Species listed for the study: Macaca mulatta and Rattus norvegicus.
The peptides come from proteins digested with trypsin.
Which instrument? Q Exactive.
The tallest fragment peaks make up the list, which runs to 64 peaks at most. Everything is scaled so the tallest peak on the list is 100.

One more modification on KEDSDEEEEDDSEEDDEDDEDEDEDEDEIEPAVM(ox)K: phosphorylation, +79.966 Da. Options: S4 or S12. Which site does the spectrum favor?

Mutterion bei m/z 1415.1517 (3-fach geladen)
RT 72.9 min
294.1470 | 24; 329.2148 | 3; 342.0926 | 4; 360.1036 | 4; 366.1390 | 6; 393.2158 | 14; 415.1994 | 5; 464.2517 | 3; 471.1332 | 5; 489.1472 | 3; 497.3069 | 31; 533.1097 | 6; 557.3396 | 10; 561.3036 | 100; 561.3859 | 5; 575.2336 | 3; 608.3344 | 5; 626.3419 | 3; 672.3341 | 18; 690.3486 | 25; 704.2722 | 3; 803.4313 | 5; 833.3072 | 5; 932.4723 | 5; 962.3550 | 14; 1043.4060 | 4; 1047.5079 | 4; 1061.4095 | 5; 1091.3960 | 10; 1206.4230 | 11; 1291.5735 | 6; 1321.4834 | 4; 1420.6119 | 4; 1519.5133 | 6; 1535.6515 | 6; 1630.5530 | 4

Evidence: b8+ at 962.3550, b9+ at 1091.3960 and b10+ at 1206.4230. Fits S12. Does not fit S4. The modified residue is S12: KEDSDEEEEDDS(ph)EEDDEDDEDEDEDEDEIEPAVM(ox)K.

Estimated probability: 0.99
Identified fragments:
294.1470  y2+
329.2148  y3-CH4SO+
342.0926  EDD-H2O internal
360.1036  EDD internal
393.2158  y3+
415.1994  PAVM(ox) internal
464.2517  y4+
489.1472  EEDD internal
497.3069  y5-CH4SO+
561.3036  y5+
575.2336  b5+
672.3341  y6-H2O+
690.3486  y6+
704.2722  b6+
803.4313  y7+
833.3072  b7+
932.4723  y8+
962.3550  b8+
1047.5079  y9+
1091.3960  b9+
1206.4230  b10+
1291.5735  y11+
1420.6119  y12+
1519.5133  y25++
1535.6515  y13+